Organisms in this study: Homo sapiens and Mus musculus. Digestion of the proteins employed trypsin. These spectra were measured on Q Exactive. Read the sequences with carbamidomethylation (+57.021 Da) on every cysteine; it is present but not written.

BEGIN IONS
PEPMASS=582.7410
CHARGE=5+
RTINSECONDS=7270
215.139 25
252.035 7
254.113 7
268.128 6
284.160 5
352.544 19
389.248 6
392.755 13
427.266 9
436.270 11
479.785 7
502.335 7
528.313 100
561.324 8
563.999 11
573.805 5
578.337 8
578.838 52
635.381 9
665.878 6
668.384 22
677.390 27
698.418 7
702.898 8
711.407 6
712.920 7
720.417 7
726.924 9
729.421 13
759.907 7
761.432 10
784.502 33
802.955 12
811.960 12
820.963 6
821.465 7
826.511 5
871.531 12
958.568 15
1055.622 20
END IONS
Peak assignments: 389.248 -> y3 | 502.335 -> y4 | 784.502 -> y7 | 392.755 -> y7 2+ | 871.531 -> y8 | 436.270 -> y8 2+ | 958.568 -> y9 | 479.785 -> y9 2+ | 1055.622 -> y10 | 528.313 -> y10 2+ | 352.544 -> y10 3+ | 578.838 -> y11 2+ | 635.381 -> y12 2+ | 729.421 -> y14 2+ | 215.139 -> b2 | 698.418 -> b6 | 826.511 -> b7 | 578.337 -> b10 2+ | 677.390 -> b12 2+ | 726.924 -> b13 2+ | 820.963 -> b15 2+ | 427.266 -> y8-H2O 2+ | 720.417 -> y14-H2O 2+ | 668.384 -> b12-H2O 2+ | 761.432 -> b14-H2O 2+ | 811.960 -> b15-H2O 2+ | 821.465 -> b15 2+ M+1
Candidate: TLLDRVKLESPTVSTLTPSSPGKLLTR (confidence 99%)
Formula: C128H225N35O41
Calculated monoisotopic mass: 2908.6597 Da
Precursor error: +3.1 ppm
Intensity explained: 83%
Backbone bonds with an ion: 14 of 26
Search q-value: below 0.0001